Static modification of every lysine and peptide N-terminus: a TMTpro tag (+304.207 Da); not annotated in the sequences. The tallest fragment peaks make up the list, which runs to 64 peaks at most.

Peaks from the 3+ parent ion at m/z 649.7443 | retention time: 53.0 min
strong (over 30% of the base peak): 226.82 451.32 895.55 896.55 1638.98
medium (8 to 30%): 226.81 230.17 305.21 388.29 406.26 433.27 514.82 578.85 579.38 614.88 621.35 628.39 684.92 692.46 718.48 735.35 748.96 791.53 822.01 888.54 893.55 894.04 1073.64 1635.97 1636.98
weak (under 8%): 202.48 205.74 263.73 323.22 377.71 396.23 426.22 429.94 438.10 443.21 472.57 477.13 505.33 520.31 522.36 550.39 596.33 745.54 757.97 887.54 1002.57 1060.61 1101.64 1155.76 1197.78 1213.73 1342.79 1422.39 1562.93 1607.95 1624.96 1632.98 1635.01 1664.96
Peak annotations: 451.32 (y1 +K); 579.38 (y2 +Q); 692.46 (y3 +I); 791.53 (y4 +V); 757.97 (y7++ +YKQ); 433.27 (b1 +Q); 596.33 (b2 +Y); 514.82 (b3++ +K); 578.85 (b4++ +Q); 628.39 (b5++ +V); 684.92 (b6++ +I); 748.96 (b7++ +Q); 305.21 (intact tag)
Matches:
- QYKQVIQK [very high, 99%]
Molecular formula: C71[13C]21H154N16[15N]6O22 | Theoretical neutral mass: 1946.2135 Da | Precursor error: -1.2 ppm | Backbone bonds with an ion: 7 of 7 | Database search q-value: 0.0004

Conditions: Digestion protease: trypsin. Instrument used: Orbitrap Fusion Lumos.